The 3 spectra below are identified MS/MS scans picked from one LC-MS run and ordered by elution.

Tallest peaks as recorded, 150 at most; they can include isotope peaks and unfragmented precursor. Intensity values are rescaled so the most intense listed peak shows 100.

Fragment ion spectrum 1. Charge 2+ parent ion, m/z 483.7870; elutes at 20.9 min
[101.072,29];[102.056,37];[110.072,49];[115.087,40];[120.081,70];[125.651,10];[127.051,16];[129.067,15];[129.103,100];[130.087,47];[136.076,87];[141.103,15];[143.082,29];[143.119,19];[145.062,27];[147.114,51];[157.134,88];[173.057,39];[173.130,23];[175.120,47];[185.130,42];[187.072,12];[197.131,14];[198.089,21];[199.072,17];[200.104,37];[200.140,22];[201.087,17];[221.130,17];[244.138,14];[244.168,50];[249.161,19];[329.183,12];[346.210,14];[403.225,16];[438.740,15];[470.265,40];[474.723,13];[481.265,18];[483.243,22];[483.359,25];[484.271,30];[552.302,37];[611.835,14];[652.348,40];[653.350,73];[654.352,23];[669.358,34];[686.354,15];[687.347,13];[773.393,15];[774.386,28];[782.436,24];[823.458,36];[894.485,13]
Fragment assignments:
m/z 129.103: y1-H2O
m/z 157.134: a2
m/z 147.114: y1
m/z 244.168: y2
m/z 130.087: y1-NH3
m/z 185.130: b2
m/z 470.265: y4
m/z 102.056: imm. E
m/z 669.358: y6
m/z 101.072: imm. Q
Proposed sequence: ALLAQPEPK (near certain)
Theoretical neutral mass: 965.5546 Da
Explained intensity: 31%
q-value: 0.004
Observed mass: 965.559 Da

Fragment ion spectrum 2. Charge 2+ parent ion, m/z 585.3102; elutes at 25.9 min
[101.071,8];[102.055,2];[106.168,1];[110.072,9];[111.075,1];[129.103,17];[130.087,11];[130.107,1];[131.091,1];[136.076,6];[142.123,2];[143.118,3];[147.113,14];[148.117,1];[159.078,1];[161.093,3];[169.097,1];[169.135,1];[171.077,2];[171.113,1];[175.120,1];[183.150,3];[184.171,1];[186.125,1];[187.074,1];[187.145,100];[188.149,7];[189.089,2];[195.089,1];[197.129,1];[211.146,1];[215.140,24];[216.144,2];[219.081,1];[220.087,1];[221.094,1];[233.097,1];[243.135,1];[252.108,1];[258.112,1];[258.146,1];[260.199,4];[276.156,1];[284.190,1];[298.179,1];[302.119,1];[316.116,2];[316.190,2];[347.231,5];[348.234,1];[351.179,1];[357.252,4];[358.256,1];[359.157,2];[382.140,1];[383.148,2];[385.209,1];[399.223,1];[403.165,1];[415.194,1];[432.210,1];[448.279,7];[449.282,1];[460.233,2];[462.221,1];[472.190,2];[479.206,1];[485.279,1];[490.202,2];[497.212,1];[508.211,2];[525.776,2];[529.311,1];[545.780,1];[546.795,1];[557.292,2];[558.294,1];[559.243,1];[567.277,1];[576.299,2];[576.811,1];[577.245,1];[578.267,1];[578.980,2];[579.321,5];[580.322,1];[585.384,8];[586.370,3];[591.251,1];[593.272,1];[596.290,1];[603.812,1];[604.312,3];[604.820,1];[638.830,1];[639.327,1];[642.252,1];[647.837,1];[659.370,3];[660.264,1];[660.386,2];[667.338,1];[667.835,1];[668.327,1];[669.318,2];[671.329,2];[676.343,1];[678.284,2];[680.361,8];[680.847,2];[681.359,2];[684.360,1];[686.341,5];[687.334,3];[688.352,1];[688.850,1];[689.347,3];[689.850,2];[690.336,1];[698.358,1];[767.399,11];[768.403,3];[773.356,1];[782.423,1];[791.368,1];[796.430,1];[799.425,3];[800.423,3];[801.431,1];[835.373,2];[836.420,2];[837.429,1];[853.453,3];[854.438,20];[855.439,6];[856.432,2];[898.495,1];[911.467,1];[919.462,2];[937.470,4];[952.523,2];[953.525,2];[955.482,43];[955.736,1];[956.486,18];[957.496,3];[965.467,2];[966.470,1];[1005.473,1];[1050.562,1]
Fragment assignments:
m/z 187.145: a2
m/z 955.482: y9
m/z 215.140: b2
m/z 854.438: y8
m/z 956.486: y9 iso1
m/z 129.103: y1-H2O
m/z 147.113: y1
m/z 767.399: y7
m/z 130.087: y1-NH3
m/z 188.149: a2 iso1
m/z 448.279: y4
m/z 855.439: y8 iso1
m/z 579.321: y5
m/z 347.231: y3
m/z 937.470: y9-H2O
m/z 260.199: y2
m/z 768.403: y7 iso1
m/z 161.093: int(TS-CO)
m/z 957.496: y9 iso2
m/z 171.077: int(TS-H2O)
m/z 189.089: int(TS)
m/z 316.190: b3
m/z 216.144: b2 iso1
m/z 836.420: y8-H2O
m/z 525.776: y10-H2O²⁺
m/z 130.107: y1-H2O iso1
m/z 197.129: b2-H2O
m/z 580.322: y5 iso1
m/z 233.097: int(TM)
m/z 385.209: b4-H2O
m/z 148.117: y1 iso1
m/z 1050.562: y10-H2O
m/z 131.091: y1-NH3 iso1
m/z 449.282: y4 iso1
m/z 837.429: y8-H2O iso1
m/z 298.179: b3-H2O
m/z 348.234: y3 iso1
Proposed sequence: TLTSSTMTSIK (near certain)
Theoretical neutral mass: 1168.6009 Da
Explained intensity: 62%
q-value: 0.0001
Observed mass: 1168.606 Da

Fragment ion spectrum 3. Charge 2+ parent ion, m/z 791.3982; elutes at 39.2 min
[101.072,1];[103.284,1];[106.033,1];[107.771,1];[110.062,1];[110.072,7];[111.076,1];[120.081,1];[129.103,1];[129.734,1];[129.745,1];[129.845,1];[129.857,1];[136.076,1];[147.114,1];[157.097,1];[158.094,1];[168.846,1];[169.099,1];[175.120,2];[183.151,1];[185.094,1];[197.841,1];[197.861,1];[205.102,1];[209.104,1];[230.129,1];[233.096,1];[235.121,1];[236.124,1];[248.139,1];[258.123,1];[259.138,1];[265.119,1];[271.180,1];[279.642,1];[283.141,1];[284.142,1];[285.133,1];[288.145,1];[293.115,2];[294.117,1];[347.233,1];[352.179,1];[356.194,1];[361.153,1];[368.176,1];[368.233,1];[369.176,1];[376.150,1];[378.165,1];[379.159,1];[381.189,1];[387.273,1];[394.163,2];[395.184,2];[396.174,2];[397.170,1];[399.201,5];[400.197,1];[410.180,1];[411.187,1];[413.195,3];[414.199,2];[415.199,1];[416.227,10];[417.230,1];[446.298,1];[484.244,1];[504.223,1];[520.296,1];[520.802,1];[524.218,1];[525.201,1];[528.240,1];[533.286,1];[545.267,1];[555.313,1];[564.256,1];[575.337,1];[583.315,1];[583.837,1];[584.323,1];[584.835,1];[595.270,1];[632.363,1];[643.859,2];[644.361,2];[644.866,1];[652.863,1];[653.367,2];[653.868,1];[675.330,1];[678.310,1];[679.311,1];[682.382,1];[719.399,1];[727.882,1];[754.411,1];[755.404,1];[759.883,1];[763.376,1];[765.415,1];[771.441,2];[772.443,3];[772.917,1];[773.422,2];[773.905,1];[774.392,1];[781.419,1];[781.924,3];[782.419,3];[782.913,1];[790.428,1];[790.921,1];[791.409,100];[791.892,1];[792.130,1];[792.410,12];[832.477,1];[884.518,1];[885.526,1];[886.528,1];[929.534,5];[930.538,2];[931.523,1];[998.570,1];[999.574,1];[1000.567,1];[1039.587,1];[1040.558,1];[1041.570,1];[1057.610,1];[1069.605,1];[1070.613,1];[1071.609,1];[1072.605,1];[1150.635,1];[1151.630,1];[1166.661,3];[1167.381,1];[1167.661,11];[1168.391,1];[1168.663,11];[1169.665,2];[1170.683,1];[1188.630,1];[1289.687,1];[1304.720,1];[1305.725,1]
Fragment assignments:
m/z 929.534: y9
m/z 930.538: y9 iso1
m/z 394.163: b3
m/z 293.115: b2
m/z 136.076: imm. Y
m/z 265.119: a2
m/z 1040.558: y10-NH3
m/z 376.150: b3-H2O
m/z 719.399: y7
m/z 101.072: imm. Q
m/z 129.103: y1-H2O
m/z 1057.610: y10
m/z 632.363: y6
m/z 446.298: y4
m/z 520.296: y10-H2O²⁺
m/z 1041.570: y10-NH3 iso1
m/z 832.477: y8
m/z 147.114: y1
m/z 525.201: b4
m/z 1188.630: y11
m/z 520.802: y10-H2O²⁺ iso1
m/z 575.337: y5
m/z 1289.687: y12
m/z 1039.587: y10-H2O
m/z 347.233: y3
m/z 294.117: b2 iso1
Proposed sequence: YETMQPLSGEVVTK (very likely)
Theoretical neutral mass: 1580.7756 Da
Explained intensity: 8%
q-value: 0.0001
Observed mass: 1580.782 Da

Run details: Taxonomy: Saccharomyces cerevisiae. Sample conditions: material: mitochondria; genotype: fmp40 deletion; method: Orbitrap Exploris 480, DDA positive mode. Digestion protease: trypsin. Method used for fragmentation: HCD.